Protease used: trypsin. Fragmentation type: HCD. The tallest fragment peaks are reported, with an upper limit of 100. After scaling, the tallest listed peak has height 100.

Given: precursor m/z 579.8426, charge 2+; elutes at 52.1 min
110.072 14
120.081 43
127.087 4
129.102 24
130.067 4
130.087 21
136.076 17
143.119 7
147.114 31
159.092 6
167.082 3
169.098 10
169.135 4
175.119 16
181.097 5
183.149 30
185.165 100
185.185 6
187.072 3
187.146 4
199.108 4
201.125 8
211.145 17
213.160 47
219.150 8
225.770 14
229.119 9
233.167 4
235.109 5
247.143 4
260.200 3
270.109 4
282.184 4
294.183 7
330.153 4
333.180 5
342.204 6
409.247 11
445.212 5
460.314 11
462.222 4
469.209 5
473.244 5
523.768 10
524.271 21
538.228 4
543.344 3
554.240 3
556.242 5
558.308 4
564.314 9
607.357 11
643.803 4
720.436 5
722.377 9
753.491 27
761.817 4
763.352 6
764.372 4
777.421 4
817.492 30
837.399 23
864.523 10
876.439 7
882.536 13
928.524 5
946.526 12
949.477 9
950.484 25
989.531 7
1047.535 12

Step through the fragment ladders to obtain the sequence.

Precursor record: m/z 579.8426 | charge 2+ | neutral mass 1157.671 Da.

Reading the y ions from the C-terminus, with water plus a proton (19.018) as the start:
y1 147.114: +128.096 = K
y2 260.200: +113.086 = L/I
y4 460.314: +200.114 = a gap (could be L/I + S, or T + V, in either order)
y5 607.357: +147.043 = M(+15.99)
y6 720.436: +113.079 = L/I
y7 817.492: +97.056 = P
y8 946.526: +129.034 = E
From: last y ion; to: whole peptide (MH+); difference: 212.15 = a gap (could be L/I + V, in either order)

b ladder (N-terminus first), start = proton (1.007):
b2 213.160: +212.153 = a gap (could be L/I + V, in either order)
b3 342.204: +129.044 = E

These steps get as far as [212.153 Da]EPLM(+15.99)[200.114 Da]LK, leaving the gaps open. Mass does not tell L from I, so L stands for either.

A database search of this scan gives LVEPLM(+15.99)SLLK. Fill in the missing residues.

LV weighs 212.152, for the gap of 212.153.
SL weighs 200.116, for the gap of 200.114.
The whole peptide comes to 1157.673 Da, against 1157.671 measured.

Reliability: 99%
Peak assignments:
ion	m/z
a2	185.165
b2	213.160
y1	147.114
y7	817.492
y7-CH4SO	753.491
y1-H2O	129.102
y1-NH3	130.087
y8-CH4SO	882.536
y8	946.526
y7^2	409.247
y5	607.357
y4	460.314
b3	342.204
y8-H2O	928.524
y6	720.436
int. PLM(+15.99)S	445.212
y2	260.200
Likely co-fragmented peptide: IPLDFLEGEK [z=2] - b2 211.145, y3 333.180, y4 462.222, y6 722.377, y7 837.399, y8 950.484, y9 1047.535